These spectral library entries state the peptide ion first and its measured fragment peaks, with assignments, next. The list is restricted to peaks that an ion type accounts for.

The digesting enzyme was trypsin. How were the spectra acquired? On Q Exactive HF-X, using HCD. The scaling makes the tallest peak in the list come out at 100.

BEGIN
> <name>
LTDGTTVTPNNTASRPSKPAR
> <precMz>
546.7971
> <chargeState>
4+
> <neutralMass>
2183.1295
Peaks
173.131 5% [TV-CO internal]
175.122 5% [y1]
185.094 2% [PS internal]
187.147 21% [a2]
197.130 2% [b2-H2O]
201.126 5% [TV internal]
212.106 6% [PN internal]
215.142 12% [b2]
217.085 3% [TD internal]
256.097 3% [TDG-H2O internal]
274.107 4% [TDG internal]
302.175 2% [a3]
326.149 2% [PNN internal]
375.156 2% [TDGT internal]
449.771 3% [y8²⁺]
465.926 39% [y13³⁺]
470.231 3% [b5-H2O]
485.291 12% [y9²⁺]
488.241 2% [b5]
499.607 7% [y14³⁺]
499.942 9% [y14³⁺ 13C]
535.814 15% [y10²⁺]
571.281 8% [b6-H2O]
583.829 2% [y11-H2O²⁺]
589.288 3% [b6]
592.837 22% [y11²⁺]
641.343 6% [y12-NH3²⁺]
649.859 23% [y12²⁺]
670.349 8% [b7-H2O]
688.359 3% [b7]
689.375 6% [y13-H2O²⁺]
689.874 17% [y13-NH3²⁺]
698.385 100% [y13²⁺]
739.904 2% [y14-H2O²⁺]
740.402 6% [y14-NH3²⁺]
748.909 42% [y14²⁺]
771.396 3% [b8-H2O]
789.925 3% [y15-NH3²⁺]
798.444 14% [y15²⁺]
840.460 2% [y16-NH3²⁺]
848.969 9% [y16²⁺]
END
Confidence: 99%